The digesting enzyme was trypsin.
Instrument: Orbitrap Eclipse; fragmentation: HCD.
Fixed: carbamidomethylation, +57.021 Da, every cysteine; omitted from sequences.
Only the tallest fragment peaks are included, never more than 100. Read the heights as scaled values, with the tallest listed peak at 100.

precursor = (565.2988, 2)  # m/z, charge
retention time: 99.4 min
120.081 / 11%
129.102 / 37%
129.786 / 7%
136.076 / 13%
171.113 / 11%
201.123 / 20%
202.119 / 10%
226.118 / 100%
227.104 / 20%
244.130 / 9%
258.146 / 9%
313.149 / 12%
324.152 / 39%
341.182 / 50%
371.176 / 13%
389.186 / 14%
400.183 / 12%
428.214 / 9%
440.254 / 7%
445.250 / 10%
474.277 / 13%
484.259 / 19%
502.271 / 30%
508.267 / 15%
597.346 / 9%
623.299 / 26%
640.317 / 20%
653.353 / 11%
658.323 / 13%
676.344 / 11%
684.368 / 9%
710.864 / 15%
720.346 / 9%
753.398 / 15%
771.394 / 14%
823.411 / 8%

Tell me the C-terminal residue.
That is proline (P).

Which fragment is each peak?
244.13 = y2+, 341.18 = y3+, 428.21 = y4+, 171.11 = b2+, 502.27 = b5+, 226.12 = y2-H2O+, 227.10 = y2-NH3+, 324.15 = y3-NH3+, 484.26 = b5-H2O+, 597.35 = b6-H2O+, 474.28 = a5+, 258.15 = internal GIS, 313.15 = internal SPQ, 389.19 = internal GISM, 400.18 = internal SSPQ, 445.25 = internal ISML

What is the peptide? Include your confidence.
LGISMLSSPQP
Confidence: almost certain

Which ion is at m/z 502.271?
m/z 502.271 = b5+; the first 5 residues (LGISM), charge 1+.

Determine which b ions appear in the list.
b2 and b5.